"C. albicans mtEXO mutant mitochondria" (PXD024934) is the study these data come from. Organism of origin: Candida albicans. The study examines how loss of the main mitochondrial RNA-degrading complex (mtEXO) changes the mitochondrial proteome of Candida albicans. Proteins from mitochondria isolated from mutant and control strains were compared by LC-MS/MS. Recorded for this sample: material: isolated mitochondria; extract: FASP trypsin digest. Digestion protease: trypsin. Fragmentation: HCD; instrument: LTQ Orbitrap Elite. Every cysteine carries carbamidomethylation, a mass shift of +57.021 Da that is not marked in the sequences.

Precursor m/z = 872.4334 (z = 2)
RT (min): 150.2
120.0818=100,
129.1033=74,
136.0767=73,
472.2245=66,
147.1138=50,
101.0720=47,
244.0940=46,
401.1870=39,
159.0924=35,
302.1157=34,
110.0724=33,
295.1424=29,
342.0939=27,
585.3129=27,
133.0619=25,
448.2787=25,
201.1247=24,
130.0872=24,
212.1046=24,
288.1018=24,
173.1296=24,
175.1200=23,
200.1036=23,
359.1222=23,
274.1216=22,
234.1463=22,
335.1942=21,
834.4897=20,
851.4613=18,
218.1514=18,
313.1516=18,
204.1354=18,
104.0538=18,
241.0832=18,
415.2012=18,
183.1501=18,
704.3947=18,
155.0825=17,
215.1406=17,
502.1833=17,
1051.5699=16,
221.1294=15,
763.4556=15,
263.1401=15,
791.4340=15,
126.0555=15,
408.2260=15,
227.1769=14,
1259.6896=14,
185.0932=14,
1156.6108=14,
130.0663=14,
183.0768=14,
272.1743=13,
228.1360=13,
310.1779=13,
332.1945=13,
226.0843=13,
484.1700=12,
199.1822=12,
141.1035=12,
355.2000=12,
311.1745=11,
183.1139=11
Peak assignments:
- imm(Q), 101.0720
- imm(F), 120.0818
- y1-H2O, 129.1033
- y1-NH3, 130.0872
- y1, 147.1138
- y2, 234.1463
- b2-H2O, 241.0832
- y3, 335.1942
- DQD internal, 359.1222
- y4, 448.2787
- b4-H2O, 484.1700
- b4, 502.1833
- y7, 763.4556
- y8, 834.4897
Ranking: {"(ac)-TDQDFNFATTILTSK": "very strong, 99%"}
Modifications: acetylation on the N-terminus | Elemental formula: C77H118N18O28 | Calculated monoisotopic mass: 1742.8363 Da | Error: +9.1 ppm | Matched intensity: 30% | Organism: Candida albicans